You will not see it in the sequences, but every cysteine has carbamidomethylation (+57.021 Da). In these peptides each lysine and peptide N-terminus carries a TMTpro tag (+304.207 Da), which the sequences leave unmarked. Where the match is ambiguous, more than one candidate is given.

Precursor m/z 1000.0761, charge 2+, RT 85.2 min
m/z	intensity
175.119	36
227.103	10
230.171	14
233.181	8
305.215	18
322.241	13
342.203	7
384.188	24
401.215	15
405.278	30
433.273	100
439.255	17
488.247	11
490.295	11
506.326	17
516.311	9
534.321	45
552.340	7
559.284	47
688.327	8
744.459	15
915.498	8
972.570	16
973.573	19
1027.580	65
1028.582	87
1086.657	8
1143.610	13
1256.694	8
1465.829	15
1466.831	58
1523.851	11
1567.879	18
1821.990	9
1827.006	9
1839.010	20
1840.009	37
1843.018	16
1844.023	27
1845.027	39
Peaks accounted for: 175.119: y1, 401.215: y3, 488.247: y4, 559.284: y5, 688.327: y6, 1027.580: y9, 1465.829: y13, 433.273: b1, 534.321: b2, 744.459: b4, 972.570: b6, 384.188: y3-NH3, 516.311: b2-H2O, 405.278: a1, 506.326: a2, 227.103: internal PE, 342.203: internal LID, 439.255: internal PLID, 552.340: internal PLIDL, 305.215: whole tag, 973.573: b6 M+1
Best hit: QTPLIDLLLEASPER, probability 99%
Elemental formula: C83[13C]7H152N20[15N]2O28; Theoretical neutral mass: 1998.1322 Da; Precursor mass error: +2.7 ppm; Intensity explained: 56%; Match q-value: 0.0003; Observed mass: 1998.138 Da

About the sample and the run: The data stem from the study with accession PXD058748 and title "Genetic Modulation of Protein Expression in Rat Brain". The sample was prepared from Rattus norvegicus. Conditions of this sample: material: whole brain. Protease: trypsin. MS/MS on Orbitrap Fusion, fragmentation by HCD.